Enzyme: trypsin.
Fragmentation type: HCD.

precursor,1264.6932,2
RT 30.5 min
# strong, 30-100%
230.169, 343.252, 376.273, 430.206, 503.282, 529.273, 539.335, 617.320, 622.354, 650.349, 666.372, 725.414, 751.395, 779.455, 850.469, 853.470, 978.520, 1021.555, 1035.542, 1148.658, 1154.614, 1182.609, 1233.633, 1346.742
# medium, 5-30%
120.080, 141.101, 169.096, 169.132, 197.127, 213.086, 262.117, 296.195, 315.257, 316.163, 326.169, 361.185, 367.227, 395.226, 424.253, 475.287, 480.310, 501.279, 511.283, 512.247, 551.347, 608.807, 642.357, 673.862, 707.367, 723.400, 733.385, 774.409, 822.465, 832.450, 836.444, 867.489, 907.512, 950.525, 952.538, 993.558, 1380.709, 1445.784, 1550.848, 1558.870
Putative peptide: (+229.16)-LC(+57.02)FTVQGFPTPVVQWYK(+229.16) (prob. 90%)
Precursor error: +0.6 ppm
Share of listed intensity explained: 61%
Measured neutral mass: 2527.372 Da
Order not shown by the fragments: P9-T10, P11-V12
Fragment annotation:
ion	m/z
Imm-F	120.080
int PV-CO	169.132
int PV	197.127
intact tag	230.169
int PVV	296.195
a1	315.257
b1	343.252
y1	376.273
int PTPV	395.226
int PVVQ	424.253
int QGFP	430.206
a2	475.287
b2	503.282
y2	539.335
a3	622.354
b3	650.349
a4	723.400
y3	725.414
b4-H2O	733.385
b4	751.395
a5	822.465
b5-H2O	832.450
y4-NH3	836.444
b5	850.469
y4	853.470
a6	950.525
y5	952.538
b6	978.520
b7	1035.542
y7	1148.658
a8	1154.614
b8	1182.609
b10	1380.709
y11	1550.848